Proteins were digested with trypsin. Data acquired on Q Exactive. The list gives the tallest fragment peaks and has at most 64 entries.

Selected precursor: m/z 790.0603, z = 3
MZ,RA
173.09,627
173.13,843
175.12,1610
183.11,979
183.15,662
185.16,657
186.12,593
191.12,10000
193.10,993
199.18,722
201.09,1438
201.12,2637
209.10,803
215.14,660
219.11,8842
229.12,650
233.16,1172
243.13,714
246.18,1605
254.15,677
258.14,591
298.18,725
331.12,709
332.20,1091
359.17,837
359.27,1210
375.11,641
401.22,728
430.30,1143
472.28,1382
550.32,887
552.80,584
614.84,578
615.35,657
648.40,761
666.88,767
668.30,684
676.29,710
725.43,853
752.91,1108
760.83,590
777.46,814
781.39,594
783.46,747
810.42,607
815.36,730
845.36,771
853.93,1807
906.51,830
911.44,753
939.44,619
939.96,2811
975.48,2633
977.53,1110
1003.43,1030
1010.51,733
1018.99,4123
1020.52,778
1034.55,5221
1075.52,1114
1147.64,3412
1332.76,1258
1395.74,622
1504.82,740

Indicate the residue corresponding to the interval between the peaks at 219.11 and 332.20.
The distance between the peaks is 113.09, which fits the residue mass of leucine or isoleucine (L/I), 113.08.

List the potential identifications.
AFLSAGDSDGDGKIGAEEFAALVK, secure, 99%

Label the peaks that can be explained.
173.09 int(AE-CO), 173.13 int(LS-CO), 183.11 int(LS-H2O), 186.12 int(GK), 191.12 a2, 201.09 int(AE), 201.12 int(LS), 219.11 b2, 246.18 y2, 331.12 int(SAGD), 332.20 b3, 359.27 y3, 375.11 int(GDSD), 401.22 b4-H2O, 430.30 y4, 648.40 y6, 666.88 y13²⁺, 752.91 y15²⁺, 777.46 y7, 810.42 y16²⁺, 853.93 y17²⁺, 906.51 y8, 911.44 y18²⁺, 939.96 y19²⁺, 975.48 y20²⁺, 977.53 y9, 1018.99 y21²⁺, 1034.55 y10, 1075.52 y22²⁺, 1147.64 y11, 1332.76 y13, 1504.82 y15

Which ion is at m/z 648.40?
The signal at m/z 648.40 corresponds to y6, namely the last 6 residues (FAALVK), charge 1+.

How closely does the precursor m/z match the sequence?
The calculated value is m/z 790.0604, and the resulting error is -0.1 ppm.